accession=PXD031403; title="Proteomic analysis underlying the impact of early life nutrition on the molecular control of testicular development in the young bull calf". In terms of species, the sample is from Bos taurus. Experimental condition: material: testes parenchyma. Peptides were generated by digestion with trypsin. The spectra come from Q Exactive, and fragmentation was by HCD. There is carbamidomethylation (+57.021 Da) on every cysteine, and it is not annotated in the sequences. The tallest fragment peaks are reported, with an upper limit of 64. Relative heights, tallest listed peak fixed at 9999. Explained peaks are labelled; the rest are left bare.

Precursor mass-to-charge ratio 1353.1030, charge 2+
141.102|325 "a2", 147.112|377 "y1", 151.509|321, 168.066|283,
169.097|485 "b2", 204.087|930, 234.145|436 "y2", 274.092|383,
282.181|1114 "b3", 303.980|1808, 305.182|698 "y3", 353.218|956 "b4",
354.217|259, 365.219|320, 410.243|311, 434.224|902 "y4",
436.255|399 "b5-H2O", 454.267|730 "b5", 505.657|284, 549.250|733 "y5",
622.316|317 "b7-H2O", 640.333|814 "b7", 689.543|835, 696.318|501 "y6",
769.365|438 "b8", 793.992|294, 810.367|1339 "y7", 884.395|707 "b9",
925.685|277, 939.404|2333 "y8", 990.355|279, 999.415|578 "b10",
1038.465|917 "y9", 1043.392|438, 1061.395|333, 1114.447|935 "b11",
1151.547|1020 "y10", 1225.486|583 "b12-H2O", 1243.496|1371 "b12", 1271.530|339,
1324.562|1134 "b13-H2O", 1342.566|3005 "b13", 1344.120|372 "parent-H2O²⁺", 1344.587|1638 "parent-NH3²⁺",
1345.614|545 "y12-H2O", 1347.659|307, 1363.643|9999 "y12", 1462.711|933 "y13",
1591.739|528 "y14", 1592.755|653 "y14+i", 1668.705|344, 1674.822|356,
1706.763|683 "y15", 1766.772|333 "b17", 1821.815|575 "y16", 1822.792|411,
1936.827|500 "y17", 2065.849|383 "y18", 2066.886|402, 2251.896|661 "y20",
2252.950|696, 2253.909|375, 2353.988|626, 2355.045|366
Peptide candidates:
#1 APLATGEEDDDEVPDLVENFDEASK (secure)
Calculated monoisotopic mass: 2704.1875 Da; Precursor error: +1.4 ppm; Matched intensity: 78%; Bonds covered: 21 of 24; Species: Bos taurus; Measured neutral mass: 2704.191 Da